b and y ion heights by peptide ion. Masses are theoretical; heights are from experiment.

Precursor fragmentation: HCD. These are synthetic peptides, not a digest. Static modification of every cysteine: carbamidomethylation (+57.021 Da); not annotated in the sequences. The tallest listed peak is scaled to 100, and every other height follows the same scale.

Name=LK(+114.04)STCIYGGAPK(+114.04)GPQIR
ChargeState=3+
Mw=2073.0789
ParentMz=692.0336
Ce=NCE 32
• (175.12, 6%) [y1]
• (288.20, 3%) [y2]
• (352.67, 2%) [b5^2]
• (356.23, 4%) [b2]
• (406.74, 2%) [y6^2]
• (409.22, 2%) [b6^2]
• (443.26, 3%) [b3]
• (455.27, 100%) [y7^2]
• (490.79, 7%) [y8^2]
• (513.31, 8%) [y4]
• (519.26, 3%) [b8^2]
• (570.34, 36%) [y5]
• (629.34, 3%) [y11^2]
• (704.34, 20%) [b5]
• (812.47, 13%) [y6]
• (817.42, 21%) [b6]
• (859.94, 3%) [y15^2]
• (909.53, 80%) [y7]
• (980.56, 7%) [y8]
• (1037.59, 12%) [y9]
• (1094.61, 36%) [y10]
• (1165.57, 5%) [b10]
• (1257.67, 17%) [y11]

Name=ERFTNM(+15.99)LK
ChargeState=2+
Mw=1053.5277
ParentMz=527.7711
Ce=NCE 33
• (147.11, 70%) [y1]
• (260.20, 28%) [y2]
• (286.15, 12%) [b2]
• (324.66, 15%) [b5^2]
• (398.18, 30%) [b6^2]
• (407.23, 5%) [y3]
• (433.22, 3%) [b3]
• (463.25, 23%) [y7^2]
• (521.28, 5%) [y4]
• (534.27, 11%) [b4]
• (622.32, 7%) [y5]
• (648.31, 100%) [b5]
• (769.39, 11%) [y6]
• (795.35, 53%) [b6]
• (908.43, 18%) [b7]
• (925.49, 3%) [y7]

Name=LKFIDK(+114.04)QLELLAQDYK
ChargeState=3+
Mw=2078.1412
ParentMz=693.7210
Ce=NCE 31
• (147.11, 12%) [y1]
• (242.19, 41%) [b2]
• (310.18, 45%) [y2]
• (389.25, 27%) [b3]
• (425.20, 21%) [y3]
• (494.28, 12%) [b7^2]
• (502.34, 14%) [b4]
• (550.83, 14%) [b8^2]
• (553.26, 27%) [y4]
• (615.35, 18%) [b9^2]
• (617.37, 19%) [b5]
• (624.30, 100%) [y5]
• (671.89, 11%) [b10^2]
• (731.90, 7%) [y11^2]
• (737.38, 97%) [y6]
• (789.41, 11%) [y12^2]
• (845.95, 5%) [y13^2]
• (850.47, 86%) [y7]
• (919.49, 25%) [y14^2]
• (979.51, 75%) [y8]
• (983.54, 8%) [y15^2]
• (987.56, 25%) [b7]
• (1092.59, 34%) [y9]
• (1100.65, 9%) [b8]
• (1220.65, 9%) [y10]
• (1229.69, 9%) [b9]
• (1342.77, 4%) [b10]

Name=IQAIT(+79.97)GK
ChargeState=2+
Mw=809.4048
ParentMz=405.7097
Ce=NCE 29
• (147.11, 23%) [y1]
• (204.13, 45%) [y2]
• (242.15, 97%) [b2]
• (313.19, 23%) [b3]
• (385.15, 14%) [y3]
• (498.23, 8%) [y4]
• (569.27, 100%) [y5]
• (697.33, 4%) [y6]

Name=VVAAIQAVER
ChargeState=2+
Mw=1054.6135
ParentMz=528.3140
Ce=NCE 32
• (175.12, 8%) [y1]
• (199.14, 29%) [b2]
• (270.18, 16%) [b3]
• (304.16, 2%) [y2]
• (341.22, 8%) [b4]
• (358.21, 2%) [y6^2]
• (403.23, 4%) [y3]
• (474.27, 13%) [y4]
• (602.33, 32%) [y5]
• (715.41, 24%) [y6]
• (786.45, 27%) [y7]
• (857.48, 100%) [y8]
• (956.55, 6%) [y9]

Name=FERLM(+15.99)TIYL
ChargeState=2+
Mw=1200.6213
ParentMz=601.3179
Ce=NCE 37
• (132.10, 34%) [y1]
• (277.12, 7%) [b2]
• (295.17, 78%) [y2]
• (347.17, 19%) [b5^2]
• (397.70, 7%) [b6^2]
• (408.25, 13%) [y3]
• (433.22, 26%) [b3]
• (546.30, 17%) [b4]
• (693.34, 48%) [b5]
• (794.39, 100%) [b6]
• (907.47, 40%) [b7]
• (1070.53, 6%) [b8]

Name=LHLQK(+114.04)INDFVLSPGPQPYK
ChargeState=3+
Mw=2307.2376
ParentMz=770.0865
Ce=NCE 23
• (147.11, 4%) [y1]
• (251.15, 15%) [b2]
• (364.23, 7%) [b3]
• (393.71, 17%) [y7^2]
• (407.23, 14%) [y3]
• (437.23, 5%) [y8^2]
• (481.28, 2%) [b7^2]
• (492.29, 8%) [b4]
• (493.77, 2%) [y9^2]
• (538.80, 8%) [b8^2]
• (543.30, 4%) [y10^2]
• (612.33, 25%) [b9^2]
• (632.34, 5%) [y5]
• (661.86, 60%) [b10^2]
• (689.36, 8%) [y6]
• (718.41, 35%) [b11^2]
• (734.43, 5%) [b5]
• (761.92, 43%) [b12^2]
• (786.41, 100%) [y7]
• (847.51, 8%) [b6]
• (873.45, 68%) [y8]
• (908.98, 2%) [y15^2]
• (951.52, 10%) [b16^2]
• (961.56, 3%) [b7]
• (973.01, 4%) [y16^2]
• (986.53, 71%) [y9]
• (1029.55, 11%) [y17^2]
• (1076.58, 5%) [b8]
• (1085.60, 20%) [y10]
• (1223.65, 4%) [b9]
• (1232.67, 4%) [y11]
• (1322.72, 5%) [b10]
• (1347.69, 3%) [y12]
• (1435.81, 3%) [b11]
• (1522.84, 3%) [b12]